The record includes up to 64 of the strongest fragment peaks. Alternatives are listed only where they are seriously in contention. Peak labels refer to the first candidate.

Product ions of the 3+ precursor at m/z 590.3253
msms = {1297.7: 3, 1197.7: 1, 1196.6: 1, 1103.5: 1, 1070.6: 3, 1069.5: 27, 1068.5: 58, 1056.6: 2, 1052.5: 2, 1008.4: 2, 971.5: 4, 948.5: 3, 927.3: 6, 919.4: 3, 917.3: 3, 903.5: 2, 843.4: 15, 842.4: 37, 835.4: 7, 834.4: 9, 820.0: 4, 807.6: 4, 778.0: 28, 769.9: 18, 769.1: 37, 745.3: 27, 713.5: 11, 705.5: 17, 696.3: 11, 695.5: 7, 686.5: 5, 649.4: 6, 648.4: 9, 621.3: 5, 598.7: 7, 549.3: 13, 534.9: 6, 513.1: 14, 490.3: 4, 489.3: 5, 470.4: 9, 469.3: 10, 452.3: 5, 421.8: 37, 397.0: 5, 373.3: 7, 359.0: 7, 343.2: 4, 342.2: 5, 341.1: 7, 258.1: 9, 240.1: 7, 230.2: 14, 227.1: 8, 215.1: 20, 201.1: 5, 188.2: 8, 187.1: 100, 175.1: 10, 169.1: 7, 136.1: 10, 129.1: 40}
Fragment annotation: 175.1 (y1); 549.3 (y4); 648.4 (y5); 745.3 (y6); 373.3 (y6++); 842.4 (y7); 421.8 (y7++); 971.5 (y8); 1068.5 (y9); 534.9 (y9++); 1196.6 (y10); 598.7 (y10++); 1297.7 (y11); 778.0 (y13++); 834.4 (y14++); 215.1 (b2); 769.1 (y13-H2O++); 187.1 (a2); 513.1 (b9++ or y13-H2O+++); 843.4 (y7 isotope); 1069.5 (y9 isotope); 1197.7 (y10 isotope)
Peptide: TLQETKPEPPVNFLR
Probability correct: 0.99
Chemical formula: C80H129N21O24
Calculated monoisotopic mass: 1767.9519 Da
Precursor error: +1.2 ppm
Explained intensity: 62%
Measured neutral mass: 1767.954 Da
Residues whose order the peaks leave open: Q3-E4, N12-L14

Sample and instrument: The proteins were cleaved with trypsin. Acquisition details: instrument Orbitrap Fusion, fragmentation HCD. Low-resolution MS/MS; allow 0.5 m/z on fragment masses.